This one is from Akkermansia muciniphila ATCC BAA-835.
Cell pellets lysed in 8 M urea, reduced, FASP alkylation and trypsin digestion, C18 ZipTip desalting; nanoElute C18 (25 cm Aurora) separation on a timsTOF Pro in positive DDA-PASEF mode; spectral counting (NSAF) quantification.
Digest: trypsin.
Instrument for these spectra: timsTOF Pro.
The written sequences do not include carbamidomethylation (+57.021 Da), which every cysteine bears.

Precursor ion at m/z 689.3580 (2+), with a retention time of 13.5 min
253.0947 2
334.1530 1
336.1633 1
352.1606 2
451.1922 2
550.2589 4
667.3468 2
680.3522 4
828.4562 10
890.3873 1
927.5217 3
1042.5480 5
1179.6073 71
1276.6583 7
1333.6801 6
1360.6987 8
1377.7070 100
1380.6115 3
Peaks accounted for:
1377.71  precursor
1179.61  y10
828.46  y7
1276.66  y11
1042.55  y9
550.26  b5
680.35  precursor-H2O++
927.52  y8
352.16  internal HDV
451.19  b4
336.16  b3
Interpretation: TPHDVPQDILSR
ID confidence: 99%
Cleavages seen: 5 of 11
Protein match: Valine--tRNA ligase (valS, B2UMS7)
Location: 773-784
Protein's organism: Akkermansia muciniphila
Observed mass: 1376.701 Da